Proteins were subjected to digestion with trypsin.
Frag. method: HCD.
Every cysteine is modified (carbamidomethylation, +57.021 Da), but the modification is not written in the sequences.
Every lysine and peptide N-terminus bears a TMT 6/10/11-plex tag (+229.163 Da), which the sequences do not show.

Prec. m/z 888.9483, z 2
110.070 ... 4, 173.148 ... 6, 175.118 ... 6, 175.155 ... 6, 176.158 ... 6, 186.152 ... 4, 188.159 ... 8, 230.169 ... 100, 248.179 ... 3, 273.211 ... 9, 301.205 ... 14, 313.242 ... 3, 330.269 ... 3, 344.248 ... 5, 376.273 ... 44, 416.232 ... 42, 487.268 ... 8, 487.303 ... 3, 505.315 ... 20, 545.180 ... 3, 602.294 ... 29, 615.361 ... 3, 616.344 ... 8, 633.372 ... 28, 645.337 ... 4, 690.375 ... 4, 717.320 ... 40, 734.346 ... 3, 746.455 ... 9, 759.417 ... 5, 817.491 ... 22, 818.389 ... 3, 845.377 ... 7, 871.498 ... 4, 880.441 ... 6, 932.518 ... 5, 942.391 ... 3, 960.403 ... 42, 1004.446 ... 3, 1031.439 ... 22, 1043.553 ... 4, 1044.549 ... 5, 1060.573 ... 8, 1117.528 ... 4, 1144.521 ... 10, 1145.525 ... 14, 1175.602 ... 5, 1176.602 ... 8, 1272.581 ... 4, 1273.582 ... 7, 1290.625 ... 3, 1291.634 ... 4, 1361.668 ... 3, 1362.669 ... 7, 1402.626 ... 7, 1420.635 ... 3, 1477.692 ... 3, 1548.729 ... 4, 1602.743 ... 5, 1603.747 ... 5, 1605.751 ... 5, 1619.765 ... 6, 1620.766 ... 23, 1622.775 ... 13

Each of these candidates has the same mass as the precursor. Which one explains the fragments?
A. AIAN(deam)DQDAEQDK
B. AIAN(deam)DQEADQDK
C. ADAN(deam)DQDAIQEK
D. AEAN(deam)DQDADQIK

It's C: ADAN(deam)DQDAIQEK. Ion types: b and y; matched: 2 for A, 2 for B, 20 for C and 2 for D.

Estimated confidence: almost certain, 99%
Fragment assignments: 230.17 is whole tag; 273.21 is a1; 301.21 is b1; 376.27 is y1; 416.23 is b2; 487.27 is b3; 487.30 is y2-H2O; 505.32 is y2; 602.29 is b4; 615.36 is y3-H2O; 616.34 is y3-NH3; 633.37 is y3; 717.32 is b5; 746.46 is y4; 817.49 is y5; 845.38 is b6; 880.44 is p-NH3(2+); 932.52 is y6; 942.39 is b7-H2O; 960.40 is b7; 1031.44 is b8; 1043.55 is y7-NH3; 1044.55 is y7-NH3 isotope; 1060.57 is y7; 1144.52 is b9; 1145.53 is b9 isotope; 1175.60 is y8; 1272.58 is b10; 1290.63 is y9; 1291.63 is y9 isotope; 1361.67 is y10